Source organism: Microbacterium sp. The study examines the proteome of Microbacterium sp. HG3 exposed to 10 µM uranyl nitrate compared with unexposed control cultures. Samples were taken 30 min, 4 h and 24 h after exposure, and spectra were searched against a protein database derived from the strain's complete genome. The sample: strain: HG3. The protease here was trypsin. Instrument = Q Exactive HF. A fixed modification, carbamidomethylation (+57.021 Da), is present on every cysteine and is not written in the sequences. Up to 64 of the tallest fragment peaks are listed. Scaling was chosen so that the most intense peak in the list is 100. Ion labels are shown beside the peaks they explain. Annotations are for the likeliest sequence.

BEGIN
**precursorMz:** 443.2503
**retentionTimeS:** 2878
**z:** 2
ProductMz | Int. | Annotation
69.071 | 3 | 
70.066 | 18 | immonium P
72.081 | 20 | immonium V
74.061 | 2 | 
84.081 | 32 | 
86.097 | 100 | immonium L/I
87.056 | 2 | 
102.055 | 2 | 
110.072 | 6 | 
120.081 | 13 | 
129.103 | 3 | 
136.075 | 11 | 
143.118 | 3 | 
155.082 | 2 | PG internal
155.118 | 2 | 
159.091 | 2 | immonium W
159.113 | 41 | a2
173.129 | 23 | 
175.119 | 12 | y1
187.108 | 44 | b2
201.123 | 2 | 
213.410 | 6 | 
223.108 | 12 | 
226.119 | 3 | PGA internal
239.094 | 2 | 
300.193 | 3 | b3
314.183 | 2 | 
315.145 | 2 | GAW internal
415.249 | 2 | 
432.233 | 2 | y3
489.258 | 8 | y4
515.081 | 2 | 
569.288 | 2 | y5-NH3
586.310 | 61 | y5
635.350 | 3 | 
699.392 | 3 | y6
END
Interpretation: SVIPGAWR
Reliability: 0.99
Alternatives: none
PTMs: none; Molecular formula: C41H64N12O10; Precursor mass error: -0.9 ppm; Intensity explained: 71%; Backbone bonds with an ion: 5 of 7; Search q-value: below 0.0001; Measured neutral mass: 884.486 Da